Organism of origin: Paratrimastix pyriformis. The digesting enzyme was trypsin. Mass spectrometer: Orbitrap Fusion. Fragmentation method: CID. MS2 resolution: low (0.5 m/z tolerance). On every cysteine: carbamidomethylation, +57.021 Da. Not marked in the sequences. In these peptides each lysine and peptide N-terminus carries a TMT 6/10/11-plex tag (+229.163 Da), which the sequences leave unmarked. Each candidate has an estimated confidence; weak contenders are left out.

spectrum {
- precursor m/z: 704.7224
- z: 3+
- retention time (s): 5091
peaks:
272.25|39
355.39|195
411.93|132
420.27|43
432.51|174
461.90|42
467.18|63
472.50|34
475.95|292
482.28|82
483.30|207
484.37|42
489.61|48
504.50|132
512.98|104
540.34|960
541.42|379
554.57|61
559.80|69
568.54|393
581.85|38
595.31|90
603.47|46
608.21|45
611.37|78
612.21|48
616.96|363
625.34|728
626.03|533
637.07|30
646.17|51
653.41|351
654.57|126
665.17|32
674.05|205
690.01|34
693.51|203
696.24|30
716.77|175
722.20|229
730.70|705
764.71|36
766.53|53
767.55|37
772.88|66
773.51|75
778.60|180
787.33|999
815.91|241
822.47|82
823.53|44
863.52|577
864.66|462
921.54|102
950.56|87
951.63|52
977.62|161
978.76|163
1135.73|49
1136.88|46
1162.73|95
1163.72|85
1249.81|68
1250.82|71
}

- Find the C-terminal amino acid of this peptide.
  Arginine, symbol R.

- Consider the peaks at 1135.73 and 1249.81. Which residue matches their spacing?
  The gap amounts to 114.08; the matching residue is asparagine (N) at residue mass 114.04.

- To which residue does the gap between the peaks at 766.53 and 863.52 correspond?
  Delta = 96.99; match: proline (P) (residue mass 97.05).

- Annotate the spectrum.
  272.25 (y2 +PR), 483.30 (y4 +PN), 540.34 (y5 +G), 653.41 (y6 +I), 766.53 (y7 +L), 863.52 (y8 +P), 432.51 (y8 2+), 977.62 (y9 +N), 489.61 (y9 2+), 1162.73 (y11 +GQ), 581.85 (y11 2+), 646.17 (y12 2+ +Q), 482.28 (b2 +DH), 595.31 (b3 +I), 355.39 (b4 2+ +N), 822.47 (b5 +L), 411.93 (b5 2+), 950.56 (b6 +Q), 475.95 (b6 2+), 504.50 (b7 2+ +G), 1135.73 (b8 +Q), 568.54 (b8 2+), 1249.81 (b9 +N), 625.34 (b9 2+), 674.05 (b10 2+ +P), 730.70 (b11 2+ +L), 787.33 (b12 2+ +I), 815.91 (y15 2+ or b13 2+), 484.37 (y4 isotope), 541.42 (y5 isotope), 654.57 (y6 isotope), 823.53 (b5 isotope), 951.63 (b6 isotope), 1163.72 (y11 isotope)

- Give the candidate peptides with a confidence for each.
  DHINLQGQNPLIGPNPR
ID confidence: near certain, 99%
Close rivals: -

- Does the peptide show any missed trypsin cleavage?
  It has none.

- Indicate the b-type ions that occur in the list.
  b2, b3, b4, b5, b6, b7, b8, b9, b10, b11 and b12.

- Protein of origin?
  Purine nucleoside phosphorylase (PAPYR_1748, A0ABQ8UR69), residues 139 to 155.

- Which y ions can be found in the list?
  y2, y4, y5, y6, y7, y8, y9, y11 and y12.